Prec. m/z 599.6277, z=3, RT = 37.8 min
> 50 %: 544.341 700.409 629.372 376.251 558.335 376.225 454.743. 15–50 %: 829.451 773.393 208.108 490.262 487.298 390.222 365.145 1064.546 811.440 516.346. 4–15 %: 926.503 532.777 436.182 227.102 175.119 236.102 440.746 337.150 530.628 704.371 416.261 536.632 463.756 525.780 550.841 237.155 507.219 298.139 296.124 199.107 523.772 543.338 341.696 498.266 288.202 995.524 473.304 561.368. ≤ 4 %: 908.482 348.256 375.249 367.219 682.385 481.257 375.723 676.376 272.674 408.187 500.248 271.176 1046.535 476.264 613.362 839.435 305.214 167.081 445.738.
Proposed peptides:
1. (tmtpro)-APAC(cam)S(ph)PEAAAAQLR (99%)
Chemical formula: C66[13C]7H123N20[15N]2O26PS | From protein: F-BAR domain only protein 1 (FCHO1, O14526) | Position in protein: 368-381 | Protein's organism: Homo sapiens | Precursor neutral mass: 1795.861 Da | Stretches of unproven order: none
Ions assigned:
175.119,y(1)
199.107,int. PE-CO
227.102,int. PE
271.176,y(2)-NH3
288.202,y(2)
298.139,int. PEA
305.214,cleaved tag
348.256,a(1)
376.251,b(1)
416.261,y(3)
463.756,y(9)^2
473.304,b(2)
487.298,y(4)
498.266,y(10)-H3PO4^2
516.346,a(3)
544.341,b(3)
558.335,y(5)
629.372,y(6)
676.376,a(4)
700.409,y(7)
704.371,b(4)
773.393,b(5)-H3PO4
811.440,y(8)-H2O
829.451,y(8)
926.503,y(9)
995.524,y(10)-H3PO4

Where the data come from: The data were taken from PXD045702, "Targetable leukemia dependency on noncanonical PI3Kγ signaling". Sample: Homo sapiens. Recorded for this sample: extract: phosphopeptide enrichment (Fe-NTA). The proteins were cleaved with trypsin. Mass spectrometer: Orbitrap Fusion Lumos. Fragmentation method: HCD.